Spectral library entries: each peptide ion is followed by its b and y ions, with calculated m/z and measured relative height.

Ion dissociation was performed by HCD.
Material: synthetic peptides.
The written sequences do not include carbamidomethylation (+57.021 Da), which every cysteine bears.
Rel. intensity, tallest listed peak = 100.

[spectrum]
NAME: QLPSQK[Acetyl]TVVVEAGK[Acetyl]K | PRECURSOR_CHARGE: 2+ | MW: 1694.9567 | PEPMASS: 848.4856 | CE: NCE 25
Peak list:
147.113(4) "y_1"
242.150(10) "b_2"
374.240(5) "y_3"
445.277(6) "y_4"
554.293(2) "b_5"
574.320(10) "y_5"
635.872(2) "y_11²⁺"
673.388(8) "y_6"
724.399(1) "b_6"
727.914(100) "y_13²⁺"
772.456(11) "y_7"
784.456(2) "y_14²⁺"
871.525(6) "y_8"
972.572(14) "y_9"
1142.678(8) "y_10"
1270.737(2) "y_11"
1357.769(2) "y_12"
1454.821(16) "y_13"

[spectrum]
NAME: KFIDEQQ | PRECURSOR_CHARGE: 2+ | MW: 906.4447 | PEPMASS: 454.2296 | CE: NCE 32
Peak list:
147.076(100) "y_1"
275.135(7) "y_2"
276.171(22) "b_2"
389.255(47) "b_3"
504.282(40) "b_4"
633.324(20) "b_5"
761.383(20) "b_6"

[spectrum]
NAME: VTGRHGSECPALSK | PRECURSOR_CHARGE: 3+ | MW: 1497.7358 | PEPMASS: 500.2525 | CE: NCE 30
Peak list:
147.113(7) "y_1"
201.123(7) "b_2"
234.145(17) "y_2"
258.163(3) "y_5²⁺"
276.156(2) "b_5²⁺"
304.667(2) "b_6²⁺"
338.178(1) "y_6²⁺"
347.229(6) "y_3"
348.183(4) "b_7²⁺"
412.704(5) "b_8²⁺"
414.246(2) "b_4"
418.266(2) "y_4"
492.719(16) "b_9²⁺"
515.319(18) "y_5"
541.246(3) "b_10²⁺"
543.256(1) "y_10²⁺"
551.305(3) "b_5"
576.764(18) "b_11²⁺"
621.306(2) "y_11²⁺"
633.306(4) "b_12²⁺"
649.817(51) "y_12²⁺"
675.349(6) "y_6"
676.822(2) "b_13²⁺"
700.341(100) "y_13²⁺"
804.392(3) "y_7"
824.401(3) "b_8"
891.424(2) "y_8"
948.445(2) "y_9"
984.432(2) "b_9"
1085.504(1) "y_10"
1152.521(2) "b_11"

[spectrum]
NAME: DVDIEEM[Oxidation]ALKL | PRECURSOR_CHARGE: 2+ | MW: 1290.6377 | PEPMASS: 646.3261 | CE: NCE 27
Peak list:
132.102(7) "y_1"
215.103(64) "b_2"
260.197(61) "y_2"
330.130(100) "b_3"
373.281(7) "y_3"
443.214(14) "b_4"
444.318(8) "y_4"
481.765(3) "y_8²⁺"
539.278(2) "y_9²⁺"
572.256(8) "b_5"
580.779(3) "b_10²⁺"
591.353(10) "y_5"
701.299(3) "b_6"
720.396(25) "y_6"
848.334(5) "b_7"
849.439(80) "y_7"
919.371(24) "b_8"
962.523(29) "y_8"
1032.455(17) "b_9"
1077.550(95) "y_9"

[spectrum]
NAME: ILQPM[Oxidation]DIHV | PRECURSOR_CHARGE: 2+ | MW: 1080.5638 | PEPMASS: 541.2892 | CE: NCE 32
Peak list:
118.086(4) "y_1"
227.175(27) "b_2"
255.145(29) "y_2"
355.234(15) "b_3"
364.176(15) "y_6²⁺"
368.229(11) "y_3"
452.287(2) "b_4"
483.256(15) "y_4"
630.292(7) "y_5"
727.344(100) "y_6"
855.403(5) "y_7"
968.487(4) "y_8"

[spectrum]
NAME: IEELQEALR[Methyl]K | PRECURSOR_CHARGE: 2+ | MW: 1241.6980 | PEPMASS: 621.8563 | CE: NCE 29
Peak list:
147.113(12) "y_1"
243.134(92) "b_2"
317.230(12) "y_2"
372.177(83) "b_3"
379.730(3) "y_6²⁺"
430.314(8) "y_3"
436.272(23) "y_7²⁺"
485.261(15) "b_4"
500.793(72) "y_8²⁺"
501.351(33) "y_4"
548.803(7) "b_9²⁺"
565.314(69) "y_9²⁺"
630.393(57) "y_5"
742.362(3) "b_6"
758.452(100) "y_6"
813.399(3) "b_7"
871.536(51) "y_7"
1000.579(88) "y_8"
1096.600(7) "b_9"
1129.621(19) "y_9"

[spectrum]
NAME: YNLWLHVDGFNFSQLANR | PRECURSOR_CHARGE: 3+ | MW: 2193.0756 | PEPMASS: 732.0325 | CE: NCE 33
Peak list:
175.119(28) "y_1"
278.114(61) "b_2"
289.162(9) "y_2"
360.199(50) "y_3"
391.198(13) "b_3"
414.214(4) "b_6²⁺"
473.283(46) "y_4"
601.342(48) "y_5"
680.328(9) "b_11²⁺"
688.374(100) "y_6"
690.361(11) "b_5"
752.868(19) "y_13²⁺"
753.862(9) "b_12²⁺"
809.410(9) "y_14²⁺"
827.420(11) "b_6"
835.442(37) "y_7"
926.488(9) "b_7"
949.485(19) "y_8"
1041.515(4) "b_8"
1098.537(11) "b_9"
1153.575(9) "y_10"
1245.605(4) "b_10"
1268.602(19) "y_11"
1359.648(11) "b_11"
1367.670(7) "y_12"

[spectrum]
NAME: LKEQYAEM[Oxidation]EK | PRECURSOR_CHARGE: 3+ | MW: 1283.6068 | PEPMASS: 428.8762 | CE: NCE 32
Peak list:
147.113(26) "y_1"
212.099(4) "y_3²⁺"
242.186(21) "b_2"
276.155(28) "y_2"
312.139(6) "y_5²⁺"
331.679(4) "b_5²⁺"
371.229(13) "b_3"
393.671(4) "y_6²⁺"
423.191(55) "y_3"
499.287(19) "b_4"
552.233(91) "y_4"
586.269(38) "y_9²⁺"
623.271(100) "y_5"
662.351(9) "b_5"
786.334(19) "y_6"
914.392(6) "y_7"
1043.435(6) "y_8"

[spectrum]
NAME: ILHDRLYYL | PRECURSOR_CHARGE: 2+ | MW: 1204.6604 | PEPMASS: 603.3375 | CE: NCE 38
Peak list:
132.102(19) "y_1"
227.175(6) "b_2"
295.165(22) "y_2"
318.185(17) "b_5²⁺"
364.234(9) "b_3"
374.727(7) "b_6²⁺"
456.259(4) "b_7²⁺"
490.253(47) "y_7²⁺"
635.362(26) "b_5"
727.414(31) "y_5"
748.446(13) "b_6"
842.441(72) "y_6"
911.510(18) "b_7"
979.500(100) "y_7"
1074.573(3) "b_8"
1092.584(24) "y_8"

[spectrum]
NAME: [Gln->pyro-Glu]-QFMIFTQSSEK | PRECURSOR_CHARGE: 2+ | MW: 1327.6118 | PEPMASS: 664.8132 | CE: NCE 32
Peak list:
147.113(53) "y_1"
276.155(75) "y_2"
363.187(6) "y_3"
390.148(50) "b_3"
450.219(15) "y_4"
503.232(10) "b_4"
578.278(9) "y_5"
679.326(46) "y_6"
826.394(100) "y_7"
939.478(14) "y_8"

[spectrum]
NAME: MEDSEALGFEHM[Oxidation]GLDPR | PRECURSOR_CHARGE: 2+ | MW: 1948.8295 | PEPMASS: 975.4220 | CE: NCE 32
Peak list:
175.119(6) "y_1"
261.090(3) "b_2"
272.172(100) "y_2"
376.117(3) "b_3"
557.304(1) "y_5"
663.229(2) "b_6"
841.398(2) "y_7"
970.441(1) "y_8"
1117.510(1) "y_9"
1174.531(4) "y_10"
1246.505(2) "b_11"
1287.615(1) "y_11"
1678.672(5) "b_15"

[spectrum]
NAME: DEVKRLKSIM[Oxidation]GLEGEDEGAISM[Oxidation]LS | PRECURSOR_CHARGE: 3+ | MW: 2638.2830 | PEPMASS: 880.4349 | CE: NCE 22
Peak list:
219.134(27) "y_2"
366.169(9) "y_3"
453.201(36) "y_4"
758.414(18) "b_13²⁺"
1037.510(45) "b_19²⁺"
1094.052(100) "b_20²⁺"
1137.568(27) "b_21²⁺"
1211.085(45) "b_22²⁺"

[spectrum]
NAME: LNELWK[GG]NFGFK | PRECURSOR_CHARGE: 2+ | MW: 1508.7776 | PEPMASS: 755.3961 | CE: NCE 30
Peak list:
147.113(13) "y_1"
228.134(53) "b_2"
294.181(10) "y_2"
351.203(22) "y_3"
357.177(89) "b_3"
470.261(16) "b_4"
498.271(19) "y_4"
520.769(13) "y_7²⁺"
577.311(11) "y_8²⁺"
612.314(47) "y_5"
641.833(12) "y_9²⁺"
656.340(7) "b_5"
698.854(24) "y_10²⁺"
854.452(62) "y_6"
898.478(6) "b_6"
1012.521(2) "b_7"
1040.531(100) "y_7"
1153.615(40) "y_8"
1159.589(2) "b_8"
1216.611(1) "b_9"
1282.658(24) "y_9"
1363.679(2) "b_10"
1396.701(4) "y_10"

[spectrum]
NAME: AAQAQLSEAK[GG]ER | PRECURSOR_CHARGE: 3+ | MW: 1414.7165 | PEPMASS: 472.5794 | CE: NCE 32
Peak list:
143.081(62) "b_2"
175.119(26) "y_1"
271.140(41) "b_3"
273.653(3) "y_3²⁺"
304.162(42) "y_2"
309.172(14) "y_4²⁺"
342.177(24) "b_4"
373.693(3) "y_5²⁺"
417.209(13) "y_6²⁺"
470.236(14) "b_5"
473.751(7) "y_7²⁺"
537.781(2) "y_8²⁺"
546.299(48) "y_3"
573.299(4) "y_9²⁺"
583.320(5) "b_6"
617.337(83) "y_4"
621.310(1) "b_11²⁺"
637.328(1) "y_10²⁺"
746.379(55) "y_5"
833.411(100) "y_6"
946.495(48) "y_7"
1074.554(12) "y_8"
1145.591(6) "y_9"